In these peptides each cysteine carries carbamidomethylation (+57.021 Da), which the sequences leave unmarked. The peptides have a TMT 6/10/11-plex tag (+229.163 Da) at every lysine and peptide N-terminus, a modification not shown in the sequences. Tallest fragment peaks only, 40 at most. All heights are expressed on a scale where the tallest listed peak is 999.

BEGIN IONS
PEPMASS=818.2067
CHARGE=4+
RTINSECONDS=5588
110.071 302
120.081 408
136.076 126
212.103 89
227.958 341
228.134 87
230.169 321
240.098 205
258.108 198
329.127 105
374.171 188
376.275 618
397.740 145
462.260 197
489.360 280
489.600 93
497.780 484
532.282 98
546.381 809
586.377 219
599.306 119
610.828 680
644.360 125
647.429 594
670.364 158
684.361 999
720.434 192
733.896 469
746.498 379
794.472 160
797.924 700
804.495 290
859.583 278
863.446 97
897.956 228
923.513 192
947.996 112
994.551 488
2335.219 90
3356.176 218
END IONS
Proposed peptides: {"TAAIHAEAPEFVQMSVEQEILVTGIK": 0.90}
Mods: only the fixed ones
Calculated monoisotopic mass: 3268.7783 Da
Share of listed intensity explained: 83%
Cleavages seen: 15 of 25
Protein match: ATP synthase subunit beta, mitochondrial (ATPsynbeta, Q05825)
Location: 140-165
Protein's organism: Drosophila melanogaster
Residues whose order the peaks leave open: T1-I4, H5-A6, P9-E10, S15-I20
Interpreted peaks:
376.275: y1
489.360: y2
546.381: y3
647.429: y4
746.498: y5
859.583: y6
586.377: b4
794.472: b6
397.740: b6 2+
923.513: b7
462.260: b7 2+
994.551: b8
497.780: b8 2+
610.828: b10 2+
684.361: b11 2+
733.896: b12 2+
797.924: b13 2+
863.446: b14 2+
720.434: y11-H2O 2+
897.956: b15-H2O 2+
228.134: int(VQ)
240.098: int(EQ-H2O)
258.108: int(EQ)
374.171: int(PEF)
110.071: H immonium
120.081: F immonium
230.169: tag ion

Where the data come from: The biological material was derived from Drosophila melanogaster. Sample conditions: material: embryos; time: 18-24 h after egg laying; extract: anti-HA immunoprecipitation; mixed conditions: BRWD3-HA IP and Oregon-R control IP, 3 replicates each. The sample was digested using trypsin. Measured on Orbitrap Fusion (HCD).